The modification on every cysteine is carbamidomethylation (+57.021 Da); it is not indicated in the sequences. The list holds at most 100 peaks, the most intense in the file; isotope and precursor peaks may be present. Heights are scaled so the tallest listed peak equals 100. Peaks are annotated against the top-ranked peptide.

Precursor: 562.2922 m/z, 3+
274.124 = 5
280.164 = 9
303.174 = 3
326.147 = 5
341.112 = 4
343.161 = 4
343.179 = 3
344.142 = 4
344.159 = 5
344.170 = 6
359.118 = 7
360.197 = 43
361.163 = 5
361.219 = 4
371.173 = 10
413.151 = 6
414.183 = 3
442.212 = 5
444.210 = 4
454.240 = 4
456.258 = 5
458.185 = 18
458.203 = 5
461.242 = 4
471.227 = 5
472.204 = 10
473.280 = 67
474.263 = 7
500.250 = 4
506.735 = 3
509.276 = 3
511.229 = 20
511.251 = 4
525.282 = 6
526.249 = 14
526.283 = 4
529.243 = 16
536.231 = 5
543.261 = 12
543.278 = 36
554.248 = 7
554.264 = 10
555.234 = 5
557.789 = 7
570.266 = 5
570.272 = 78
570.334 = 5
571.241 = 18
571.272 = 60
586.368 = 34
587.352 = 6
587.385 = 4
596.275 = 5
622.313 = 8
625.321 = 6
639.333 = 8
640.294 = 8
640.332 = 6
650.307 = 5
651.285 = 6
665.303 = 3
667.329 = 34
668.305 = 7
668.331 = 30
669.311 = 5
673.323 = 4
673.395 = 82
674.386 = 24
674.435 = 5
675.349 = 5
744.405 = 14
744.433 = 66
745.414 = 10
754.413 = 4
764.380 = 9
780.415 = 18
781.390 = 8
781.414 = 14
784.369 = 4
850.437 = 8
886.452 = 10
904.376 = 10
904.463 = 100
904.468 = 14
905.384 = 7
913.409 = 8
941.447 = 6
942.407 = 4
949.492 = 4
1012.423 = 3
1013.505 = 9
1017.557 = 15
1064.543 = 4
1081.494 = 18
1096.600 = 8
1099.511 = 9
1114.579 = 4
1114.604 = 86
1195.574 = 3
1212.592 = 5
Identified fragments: y2 (303.174); y3 (360.197); y4 (473.280); y5 (586.368); y6 (673.395); y7 (744.433); y8 (904.468); y9 (1017.557); y9^2 (509.276); y10 (1114.604); b3 (344.142); b4 (458.185); b8 (941.447); b10 (1099.511); b11 (1212.592); y3-17 (343.179); y4-17 (456.258); y8-18 (886.452); y10-18 (1096.600); b5-17 (554.248); b6-18 (650.307); b6-17 (651.285); b7-17 (764.380); b10-18 (1081.494); b11-17 (1195.574); internal DNI (343.161); internal Q[Deamidated]DN (359.118); internal PIC (371.173); internal PICA (442.212); internal Q[Deamidated]DNI (472.204); internal PICAS (529.243)
Candidate sequences:
1. VQ[Deamidated]DNIPICASIIGQR (0.55)
2. VQDN[Deamidated]IPICASIIGQR (0.40)
The doubt is over which residue is modified.

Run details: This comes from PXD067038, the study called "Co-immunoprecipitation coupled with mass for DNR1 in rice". The sample was obtained from Oryza sativa. Anti-Flag co-immunoprecipitation from ZH11/pAct::DNR1-Flag rice extract, 3xFlag peptide elution, SDS-PAGE, in-gel trypsin digestion; nanoLC (UltiMate 3000) Q-Exactive HF-X DDA, Mascot search. The proteins were cleaved with trypsin. How were the ions fragmented? By CID.